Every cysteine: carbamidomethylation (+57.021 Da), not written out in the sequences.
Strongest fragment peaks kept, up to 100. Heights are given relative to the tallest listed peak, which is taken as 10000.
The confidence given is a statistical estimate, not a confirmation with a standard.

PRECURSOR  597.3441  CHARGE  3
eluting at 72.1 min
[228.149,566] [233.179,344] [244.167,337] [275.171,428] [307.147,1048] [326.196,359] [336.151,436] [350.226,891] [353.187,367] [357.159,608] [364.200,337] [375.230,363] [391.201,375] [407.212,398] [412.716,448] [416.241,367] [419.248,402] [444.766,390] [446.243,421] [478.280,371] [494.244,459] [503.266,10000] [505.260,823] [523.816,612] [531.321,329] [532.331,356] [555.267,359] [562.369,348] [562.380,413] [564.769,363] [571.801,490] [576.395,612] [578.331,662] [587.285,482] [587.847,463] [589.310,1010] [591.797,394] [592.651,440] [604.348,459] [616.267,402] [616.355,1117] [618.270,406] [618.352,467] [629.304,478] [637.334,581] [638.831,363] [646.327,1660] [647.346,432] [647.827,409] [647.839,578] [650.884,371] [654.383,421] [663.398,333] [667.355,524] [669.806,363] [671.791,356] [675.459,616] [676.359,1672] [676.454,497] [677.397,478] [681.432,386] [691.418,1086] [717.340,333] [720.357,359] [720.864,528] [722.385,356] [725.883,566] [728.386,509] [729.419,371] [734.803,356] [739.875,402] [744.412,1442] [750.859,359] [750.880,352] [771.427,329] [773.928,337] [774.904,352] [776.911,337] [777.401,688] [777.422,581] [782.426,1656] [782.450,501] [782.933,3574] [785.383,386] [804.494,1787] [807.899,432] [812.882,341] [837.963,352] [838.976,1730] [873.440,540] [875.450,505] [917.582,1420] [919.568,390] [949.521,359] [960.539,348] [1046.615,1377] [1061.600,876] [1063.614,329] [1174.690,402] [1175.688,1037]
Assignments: 307.147: y2+; 503.266: y4+; 616.355: y5+; 744.412: y6+; 873.440: y7+; 676.359: y11++; 725.883: y12++; 782.426: y13++; 838.976: y14++; 576.395: b5+; 675.459: b6+; 804.494: b7+; 917.582: b8+; 1046.615: b9+; 523.816: b9++; 1174.690: b10+; 587.847: b10++; 364.200: y6-NH3++; 667.355: y11-H2O++; 773.928: y13-NH3++; 357.159: int PVC
Suggested sequence: LLLVHVELEQIPVCK 0.99
Modified residues: only the fixed ones; Theoretical neutral mass: 1789.0172 Da; Mass error: -3.7 ppm; Explained intensity: 42%; Bonds covered: 12 of 14; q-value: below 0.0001

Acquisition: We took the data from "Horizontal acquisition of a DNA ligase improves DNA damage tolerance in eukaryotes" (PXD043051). Biological source: Adineta vaga. The protease used was trypsin. The data come from timsTOF Pro.